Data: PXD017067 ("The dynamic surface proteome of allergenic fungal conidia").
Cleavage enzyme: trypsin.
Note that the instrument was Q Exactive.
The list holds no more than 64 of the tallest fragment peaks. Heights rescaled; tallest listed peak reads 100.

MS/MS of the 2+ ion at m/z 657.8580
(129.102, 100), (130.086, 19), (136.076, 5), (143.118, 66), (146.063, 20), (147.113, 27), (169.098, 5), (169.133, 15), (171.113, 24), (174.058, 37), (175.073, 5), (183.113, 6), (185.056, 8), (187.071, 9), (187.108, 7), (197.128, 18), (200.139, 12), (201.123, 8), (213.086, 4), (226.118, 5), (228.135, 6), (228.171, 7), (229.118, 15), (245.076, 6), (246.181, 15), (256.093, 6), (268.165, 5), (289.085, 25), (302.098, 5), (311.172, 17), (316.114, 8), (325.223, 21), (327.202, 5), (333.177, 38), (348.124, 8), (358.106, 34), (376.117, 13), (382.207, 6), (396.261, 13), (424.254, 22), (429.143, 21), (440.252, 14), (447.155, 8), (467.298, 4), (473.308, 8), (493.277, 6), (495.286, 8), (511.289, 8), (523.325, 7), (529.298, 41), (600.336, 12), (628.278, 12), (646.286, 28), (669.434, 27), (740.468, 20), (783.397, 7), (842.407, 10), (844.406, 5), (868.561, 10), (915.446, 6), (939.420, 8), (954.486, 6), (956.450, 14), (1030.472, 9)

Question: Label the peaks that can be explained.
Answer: y1+ (147.11); y2+ (246.18); y4+ (473.31); y6+ (669.43); y7+ (740.47); y8+ (868.56); b1+ (174.06); b2+ (289.09); b3+ (376.12); b4+ (447.16); b6+ (646.29); b8+ (842.41); b9+ (956.45); y1-H2O+ (129.10); y1-NH3+ (130.09); y2-H2O+ (228.17); b3-H2O+ (358.11); b4-H2O+ (429.14); b6-H2O+ (628.28); b9-NH3+ (939.42); a1+ (146.06); a3+ (348.12); internal APV (268.17); internal PVN (311.17); internal VNL (327.20); internal APVN (382.21); internal KAPV (396.26); internal PVNL (424.25); internal PVNLV (523.33)

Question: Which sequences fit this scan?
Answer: [+42.0106]-MDSAKAPVNLVK, very strong, 99%
Likely co-fragmented peptide: GILDADEAPVKDA/2 at m/z 657.33, with b2+ (171.11); y3+ (333.18); y5+ (529.30); y6+ (600.34); y8+ (844.41); y9+ (915.45); y10+ (1030.47)